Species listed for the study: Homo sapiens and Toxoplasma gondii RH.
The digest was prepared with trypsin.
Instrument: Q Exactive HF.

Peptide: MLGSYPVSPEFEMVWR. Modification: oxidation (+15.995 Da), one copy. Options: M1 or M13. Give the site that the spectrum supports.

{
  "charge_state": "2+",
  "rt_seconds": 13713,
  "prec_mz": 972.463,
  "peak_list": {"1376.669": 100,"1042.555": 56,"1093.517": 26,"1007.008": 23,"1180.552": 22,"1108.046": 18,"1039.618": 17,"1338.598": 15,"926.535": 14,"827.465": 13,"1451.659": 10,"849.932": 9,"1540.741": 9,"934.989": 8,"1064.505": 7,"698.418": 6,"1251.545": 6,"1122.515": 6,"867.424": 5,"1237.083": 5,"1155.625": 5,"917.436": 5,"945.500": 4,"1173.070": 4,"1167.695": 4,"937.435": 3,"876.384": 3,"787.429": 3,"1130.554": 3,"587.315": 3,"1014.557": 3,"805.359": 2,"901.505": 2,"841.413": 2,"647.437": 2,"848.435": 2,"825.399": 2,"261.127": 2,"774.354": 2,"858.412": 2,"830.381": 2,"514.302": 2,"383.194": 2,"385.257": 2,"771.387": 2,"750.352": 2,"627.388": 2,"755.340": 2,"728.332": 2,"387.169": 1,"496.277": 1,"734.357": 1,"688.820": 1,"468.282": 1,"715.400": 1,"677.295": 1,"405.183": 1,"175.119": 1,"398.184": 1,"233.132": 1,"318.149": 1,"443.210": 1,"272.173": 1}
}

The modification is assigned to M1: M[+15.9949]LGSYPVSPEFEMVWR. M1, not M13, is consistent with y8 at 1093.517, y9 at 1180.552 and y11 at 1376.669.

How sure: 0.99
What each peak is: 1376.669 y11 | 1093.517 y8 | 1180.552 y9 | 867.424 y6 | 261.127 b2 | 387.169 b4-H2O | 405.183 b4 | 175.119 y1 | 233.132 a2 | 318.149 b3
Probably mixed in: LAEEEESDGSGLGDDEDKLVEALELPR (3+), giving 272.173 y2 | 385.257 y3 | 514.302 y4 | 627.388 y5 | 698.418 y6 | 827.465 y7 | 926.535 y8 | 1039.618 y9